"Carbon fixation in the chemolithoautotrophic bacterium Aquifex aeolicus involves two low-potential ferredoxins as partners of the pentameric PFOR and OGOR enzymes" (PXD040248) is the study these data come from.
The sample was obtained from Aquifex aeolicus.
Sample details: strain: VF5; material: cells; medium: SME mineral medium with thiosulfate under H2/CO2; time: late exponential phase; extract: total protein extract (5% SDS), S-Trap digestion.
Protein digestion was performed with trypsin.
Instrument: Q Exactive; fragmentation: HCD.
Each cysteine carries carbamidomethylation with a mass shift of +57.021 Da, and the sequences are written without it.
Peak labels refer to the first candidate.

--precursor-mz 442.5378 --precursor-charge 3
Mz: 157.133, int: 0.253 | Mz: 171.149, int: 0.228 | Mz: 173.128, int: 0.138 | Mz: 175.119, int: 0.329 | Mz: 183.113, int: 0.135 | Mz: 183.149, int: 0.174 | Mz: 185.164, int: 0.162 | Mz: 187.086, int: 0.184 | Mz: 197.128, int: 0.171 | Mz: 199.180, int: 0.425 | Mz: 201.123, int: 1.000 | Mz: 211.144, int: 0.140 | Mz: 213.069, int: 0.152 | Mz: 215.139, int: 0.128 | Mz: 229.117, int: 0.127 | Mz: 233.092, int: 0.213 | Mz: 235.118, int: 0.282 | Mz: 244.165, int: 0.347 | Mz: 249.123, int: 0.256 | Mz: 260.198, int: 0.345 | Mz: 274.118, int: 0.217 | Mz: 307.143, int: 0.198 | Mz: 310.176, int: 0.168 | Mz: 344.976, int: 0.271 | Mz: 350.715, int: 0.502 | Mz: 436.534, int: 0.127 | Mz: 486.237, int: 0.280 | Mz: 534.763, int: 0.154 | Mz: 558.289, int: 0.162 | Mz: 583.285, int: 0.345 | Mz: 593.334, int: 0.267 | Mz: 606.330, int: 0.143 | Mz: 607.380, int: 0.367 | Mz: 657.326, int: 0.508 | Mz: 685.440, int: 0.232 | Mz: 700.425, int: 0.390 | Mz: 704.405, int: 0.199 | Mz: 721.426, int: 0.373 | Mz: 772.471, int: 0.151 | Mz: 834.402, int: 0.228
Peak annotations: y2 +YK at 310.176, y4 +FT at 558.289, y6 +FE at 834.402, y7²⁺ +H at 486.237, y8²⁺ +P at 534.763, y9²⁺ +P at 583.285, prec-H2O³⁺ at 436.534
Peptide call: CPPHFEFTYK, 90%
Modified residues: only the fixed ones
Molecular formula: C63H84N14O16S
Theoretical neutral mass: 1324.5910 Da
Precursor error: +0.4 ppm
Intensity explained: 14%
Backbone bonds with an ion: 6 of 9
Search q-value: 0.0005
Peptide ends: one end was not made by the enzyme
Order not fixed by the main ion series: F5-E6, F7-T8, Y9-K10